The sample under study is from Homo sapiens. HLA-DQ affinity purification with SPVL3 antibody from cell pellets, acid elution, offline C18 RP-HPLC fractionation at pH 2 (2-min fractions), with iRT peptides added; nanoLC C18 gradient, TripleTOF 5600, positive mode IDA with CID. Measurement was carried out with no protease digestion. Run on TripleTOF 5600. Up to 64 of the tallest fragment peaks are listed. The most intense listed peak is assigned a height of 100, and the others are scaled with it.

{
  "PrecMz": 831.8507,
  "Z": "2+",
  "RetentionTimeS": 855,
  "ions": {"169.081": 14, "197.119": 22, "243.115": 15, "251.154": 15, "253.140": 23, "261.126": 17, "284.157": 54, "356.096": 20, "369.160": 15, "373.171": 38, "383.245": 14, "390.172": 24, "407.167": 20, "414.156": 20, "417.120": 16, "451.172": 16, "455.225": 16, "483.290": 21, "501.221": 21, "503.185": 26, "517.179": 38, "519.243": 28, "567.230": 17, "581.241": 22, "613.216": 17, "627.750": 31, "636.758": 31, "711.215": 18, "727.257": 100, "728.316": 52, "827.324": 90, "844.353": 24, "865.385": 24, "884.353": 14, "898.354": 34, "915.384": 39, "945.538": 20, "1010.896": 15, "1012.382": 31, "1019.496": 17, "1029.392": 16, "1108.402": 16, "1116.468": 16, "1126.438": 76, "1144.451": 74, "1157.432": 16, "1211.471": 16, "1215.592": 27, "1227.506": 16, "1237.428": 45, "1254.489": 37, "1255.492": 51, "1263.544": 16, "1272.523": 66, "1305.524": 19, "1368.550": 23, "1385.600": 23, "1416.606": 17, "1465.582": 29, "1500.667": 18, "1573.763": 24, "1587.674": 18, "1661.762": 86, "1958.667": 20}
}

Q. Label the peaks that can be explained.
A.
  519.243 y5
  243.115 b2
  390.172 b3
  844.353 b7
  915.384 b8
  1144.451 b10
  1272.523 b11
  636.758 b11^2
  1385.600 b12
  1500.667 b13
  1587.674 b14
  373.171 y4-18
  501.221 y5-18
  613.216 b5-17
  727.257 b6-18
  827.324 b7-17
  414.156 b7-17^2
  898.354 b8-17
  1012.382 b9-18
  1126.438 b10-18
  1254.489 b11-18
  1255.492 b11-17
  627.750 b11-18^2
  1368.550 b12-17
  1116.468 a10

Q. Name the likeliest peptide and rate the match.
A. QNFCHDVADNQIDSG (confidence 99%)

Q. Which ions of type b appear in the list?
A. b2, b3, b7, b8, b10, b11, b12, b13 and b14.